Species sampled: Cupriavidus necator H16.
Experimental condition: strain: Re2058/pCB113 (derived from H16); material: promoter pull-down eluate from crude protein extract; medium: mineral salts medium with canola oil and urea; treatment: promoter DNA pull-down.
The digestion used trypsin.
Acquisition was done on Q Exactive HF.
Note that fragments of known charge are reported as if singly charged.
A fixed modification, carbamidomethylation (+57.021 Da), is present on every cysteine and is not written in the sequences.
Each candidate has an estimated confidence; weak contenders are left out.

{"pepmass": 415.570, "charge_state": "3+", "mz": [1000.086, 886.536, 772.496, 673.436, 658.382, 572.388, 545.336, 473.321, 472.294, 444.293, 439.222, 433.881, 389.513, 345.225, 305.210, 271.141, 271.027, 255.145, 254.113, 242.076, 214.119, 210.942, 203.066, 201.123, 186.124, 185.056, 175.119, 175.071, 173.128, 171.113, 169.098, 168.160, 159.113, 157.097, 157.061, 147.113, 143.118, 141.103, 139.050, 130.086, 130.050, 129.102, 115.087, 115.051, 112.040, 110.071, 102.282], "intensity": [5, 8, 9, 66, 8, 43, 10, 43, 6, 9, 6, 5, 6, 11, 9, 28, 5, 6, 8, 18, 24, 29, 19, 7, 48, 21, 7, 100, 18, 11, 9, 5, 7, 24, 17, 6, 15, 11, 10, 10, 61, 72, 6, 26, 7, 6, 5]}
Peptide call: DSGVNVTVGLRK
Estimated confidence: high, 99%
Formula: C52H93N17O18
Calculated monoisotopic mass: 1243.6884 Da
Cleavages seen: 7 of 11
From protein: Ketol-acid reductoisomerase (NADP(+)) (ilvC, Q0KCU2)
Location: 37-48
Organism: Cupriavidus necator
Neutral mass: 1243.688 Da
Order not shown by the fragments: D1-S2, G3-V4, G9-R11
Ion assignments: y1-H2O 129.102; y1-NH3 130.086; y1 147.113; a2 175.071; b2-H2O 185.056; b2 203.066; b3-H2O 242.076; int GVN 271.141; y4 473.321; y5 572.388; y6 673.436; y7 772.496; y8 886.536